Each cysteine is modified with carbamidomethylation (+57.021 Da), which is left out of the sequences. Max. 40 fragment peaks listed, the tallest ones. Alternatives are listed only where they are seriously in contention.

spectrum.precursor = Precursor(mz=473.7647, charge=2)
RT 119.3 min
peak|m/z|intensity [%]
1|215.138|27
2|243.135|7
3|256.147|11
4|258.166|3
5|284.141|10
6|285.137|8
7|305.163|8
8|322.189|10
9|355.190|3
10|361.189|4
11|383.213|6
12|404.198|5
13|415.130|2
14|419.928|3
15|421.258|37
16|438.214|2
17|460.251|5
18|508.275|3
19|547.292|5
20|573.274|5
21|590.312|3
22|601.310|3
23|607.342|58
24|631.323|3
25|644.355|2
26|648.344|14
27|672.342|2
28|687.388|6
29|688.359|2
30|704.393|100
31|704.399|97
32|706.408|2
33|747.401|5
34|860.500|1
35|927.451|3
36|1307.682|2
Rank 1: EIPWVFR
Est. probability: 95%
Also possible: n/a
Modified residues: none
Calculated mass: 945.5072 Da
Precursor error: +8.0 ppm
Backbone bonds with an ion: 4 of 6
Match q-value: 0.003
Observed mass: 945.515 Da
Order not fixed by the main ion series: E1-I2, F6-R7
Peak identities: 215.138 (a2), 243.135 (b2), 256.147 (internal PW-CO), 284.141 (internal PW), 305.163 (y2-NH3), 322.189 (y2), 383.213 (internal PWV), 421.258 (y3), 590.312 (y4-NH3), 607.342 (y4), 704.393 (y5)

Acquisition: Sample organism: Xenopus laevis. The study asks which chromatin-bound and nuclear proteins interact with Polo-like kinase 1 during unperturbed DNA replication in Xenopus egg extracts. Sperm nuclei replicated in extract for 15 or 60 minutes were cross-linked, their chromatin was sheared, and it was immunoprecipitated with anti-Plk1 or pre-immune control serum before shotgun proteomics. Experimental condition: material: chromatin immunoprecipitate from sperm nuclei replicated in egg extract; extract: formaldehyde cross-linked chromatin immunoprecipitation, in-gel tryptic digest. Proteins were digested with trypsin. Run on TripleTOF 4600.